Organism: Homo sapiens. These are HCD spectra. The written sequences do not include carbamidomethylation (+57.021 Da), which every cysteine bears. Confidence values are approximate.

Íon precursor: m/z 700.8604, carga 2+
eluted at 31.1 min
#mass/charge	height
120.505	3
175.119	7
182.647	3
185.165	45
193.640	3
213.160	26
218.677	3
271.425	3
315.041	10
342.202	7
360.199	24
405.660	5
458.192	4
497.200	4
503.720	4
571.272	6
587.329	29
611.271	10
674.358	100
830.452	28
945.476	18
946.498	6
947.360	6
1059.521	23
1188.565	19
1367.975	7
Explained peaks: 175.119 is y1, 360.199 is y3, 587.329 is y6, 674.358 is y7, 830.452 is y9, 945.476 is y10, 1059.521 is y11, 1188.565 is y12, 213.160 is b2, 342.202 is b3, 571.272 is b5, 611.271 is b6-NH3, 185.165 is a2
ID: VLENDGVSGGLGQR [near certain]
Molecular formula: C57H97N19O22
Calculated mass: 1399.7056 Da
Precursor mass error: +0.5 ppm
Intensity explained: 85%
Taxon: Homo sapiens
Residues whose order the peaks leave open: V1-L2, G6-V7, G9-L11, G12-Q13